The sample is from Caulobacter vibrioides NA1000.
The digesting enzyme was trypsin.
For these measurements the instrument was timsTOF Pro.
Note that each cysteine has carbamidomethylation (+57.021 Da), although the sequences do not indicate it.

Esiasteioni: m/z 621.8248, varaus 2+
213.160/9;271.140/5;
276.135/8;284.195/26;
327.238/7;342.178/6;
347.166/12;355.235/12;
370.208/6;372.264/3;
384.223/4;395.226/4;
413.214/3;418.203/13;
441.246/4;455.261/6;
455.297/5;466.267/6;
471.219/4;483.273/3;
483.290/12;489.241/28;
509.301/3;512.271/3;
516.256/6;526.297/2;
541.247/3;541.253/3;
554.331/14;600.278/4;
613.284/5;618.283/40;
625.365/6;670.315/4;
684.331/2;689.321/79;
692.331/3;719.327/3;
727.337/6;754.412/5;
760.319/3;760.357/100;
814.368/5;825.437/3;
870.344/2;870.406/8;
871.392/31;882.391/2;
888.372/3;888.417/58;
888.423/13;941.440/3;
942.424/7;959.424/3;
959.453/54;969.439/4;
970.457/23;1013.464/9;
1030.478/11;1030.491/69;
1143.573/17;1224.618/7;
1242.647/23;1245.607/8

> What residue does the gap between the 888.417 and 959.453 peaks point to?
The gap comes to 71.036. The residue that fits is alanine (A), residue mass 71.037.

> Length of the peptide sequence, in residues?
13 residues long.

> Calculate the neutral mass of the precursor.
It comes to 1241.635 Da, via (m/z − 1.00728) × 2.

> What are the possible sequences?
VLAAQAAEAAGDR (confident)

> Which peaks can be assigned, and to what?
{"213.16": "b(2)", "271.14": "AAQ internal", "284.20": "b(3)", "327.24": "a(4)", "342.18": "AAQA internal", "347.17": "y(3)", "355.24": "b(4)", "384.22": "LAAQ internal", "418.20": "y(4)", "455.30": "a(5)", "466.27": "b(5)-NH3", "471.22": "y(10)-H2O^2", "483.29": "b(5)", "489.24": "y(5)", "554.33": "b(6)", "600.28": "y(6)-H2O", "618.28": "y(6)", "625.37": "b(7)", "689.32": "y(7)", "754.41": "b(8)", "760.36": "y(8)", "825.44": "b(9)", "870.41": "y(9)-H2O", "871.39": "y(9)-NH3", "888.42": "y(9)", "941.44": "y(10)-H2O", "942.42": "y(10)-NH3", "959.45": "y(10)", "1013.46": "y(11)-NH3", "1030.49": "y(11)", "1143.57": "y(12)", "1242.65": "precursor"}

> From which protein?
HemY domain membrane protein (CCNA_00073, A0A0H3C3P8), residues 123 to 135.

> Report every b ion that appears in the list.
b2, b3, b4, b5, b6, b7, b8 and b9.

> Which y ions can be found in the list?
y3, y4, y5, y6, y7, y8, y9, y10, y11 and y12.

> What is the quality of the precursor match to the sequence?
The computed m/z is 621.8255; the error is therefore -1.1 ppm.